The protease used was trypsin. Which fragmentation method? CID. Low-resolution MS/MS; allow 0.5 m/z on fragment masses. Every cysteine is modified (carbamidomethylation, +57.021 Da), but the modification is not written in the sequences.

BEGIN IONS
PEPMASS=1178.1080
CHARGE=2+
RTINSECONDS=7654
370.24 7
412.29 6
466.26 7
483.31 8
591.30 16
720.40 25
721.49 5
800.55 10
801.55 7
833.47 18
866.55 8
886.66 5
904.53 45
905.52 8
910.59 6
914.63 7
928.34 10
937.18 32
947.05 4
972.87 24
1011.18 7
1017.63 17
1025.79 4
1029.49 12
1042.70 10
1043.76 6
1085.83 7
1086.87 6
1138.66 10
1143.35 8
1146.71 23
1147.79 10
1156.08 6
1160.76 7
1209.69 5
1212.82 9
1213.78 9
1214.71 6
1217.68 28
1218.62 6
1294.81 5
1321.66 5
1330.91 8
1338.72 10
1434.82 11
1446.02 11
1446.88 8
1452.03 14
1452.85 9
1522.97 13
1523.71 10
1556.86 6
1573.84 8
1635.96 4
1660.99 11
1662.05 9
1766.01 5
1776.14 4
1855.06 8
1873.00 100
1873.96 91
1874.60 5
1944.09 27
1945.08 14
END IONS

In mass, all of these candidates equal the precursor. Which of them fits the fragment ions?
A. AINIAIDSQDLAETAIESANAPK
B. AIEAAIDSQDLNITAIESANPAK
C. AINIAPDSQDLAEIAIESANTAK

C, which is AINIAPDSQDLAEIAIESANTAK.

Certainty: confident, 99%
Annotation: 591.30 = y6, 720.40 = y7, 833.47 = y8, 904.53 = y9, 1017.63 = y10, 1146.71 = y11, 1217.68 = y12, 1330.91 = y13, 1446.02 = y14, 1573.84 = y15, 1660.99 = y16, 1873.00 = y18, 937.18 = y18 2+, 1944.09 = y19, 972.87 = y19 2+, 1029.49 = y20 2+, 412.29 = b4, 483.31 = b5, 910.59 = b9, 1138.66 = b11, 1209.69 = b12, 1338.72 = b13, 1522.97 = b15, 1635.96 = b16, 886.66 = y9-H2O, 1556.86 = y15-NH3, 1855.06 = y18-H2O, 466.26 = b5-NH3, 1321.66 = b13-NH3, 1434.82 = b14-NH3, 721.49 = y7 isotope, 905.52 = y9 isotope, 1147.79 = y11 isotope, 1218.62 = y12 isotope, 1446.88 = y14 isotope, 1662.05 = y16 isotope, 1873.96 = y18 isotope, 1945.08 = y19 isotope